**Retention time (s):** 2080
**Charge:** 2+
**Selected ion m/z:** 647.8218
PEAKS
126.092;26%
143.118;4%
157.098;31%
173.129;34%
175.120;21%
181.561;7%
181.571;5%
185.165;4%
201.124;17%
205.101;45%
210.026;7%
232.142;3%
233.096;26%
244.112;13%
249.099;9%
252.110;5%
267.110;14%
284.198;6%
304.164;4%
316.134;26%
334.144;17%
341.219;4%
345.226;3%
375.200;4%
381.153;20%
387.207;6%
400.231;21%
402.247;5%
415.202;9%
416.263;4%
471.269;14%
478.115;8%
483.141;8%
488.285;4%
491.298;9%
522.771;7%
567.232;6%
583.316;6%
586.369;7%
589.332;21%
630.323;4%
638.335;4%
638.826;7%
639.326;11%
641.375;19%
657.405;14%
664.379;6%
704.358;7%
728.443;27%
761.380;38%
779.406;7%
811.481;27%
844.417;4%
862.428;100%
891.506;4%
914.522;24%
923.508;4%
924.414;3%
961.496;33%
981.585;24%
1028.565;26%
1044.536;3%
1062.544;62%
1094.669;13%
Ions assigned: 175.120: y1, 304.164: y2, 375.200: y3, 488.285: y4, 589.332: y5, 704.358: y6, 761.380: y7, 862.428: y8, 961.496: y9, 1062.544: y10, 233.096: b2, 334.144: b3, 844.417: y8-H2O, 1044.536: y10-H2O, 522.771: y10-H2O^2, 316.134: b3-H2O, 415.202: b4-H2O, 205.101: a2, 173.129: int. TV-CO, 201.124: int. TV
Hits:
- TMTVTGDTLAER	firm, 99%
Calculated mass: 1293.6235 Da
Error: +4.3 ppm
Intensity explained: 50%
Backbone bonds with an ion: 10 of 11
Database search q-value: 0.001
Specificity: one end was not made by the enzyme
Residues whose order the peaks leave open: T1-M2

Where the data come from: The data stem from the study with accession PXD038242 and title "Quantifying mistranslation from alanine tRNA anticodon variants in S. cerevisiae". Species: Saccharomyces cerevisiae. Sample details: material: cells; medium: medium lacking leucine and uracil. The protease used was trypsin. Measured on Orbitrap Eclipse (HCD).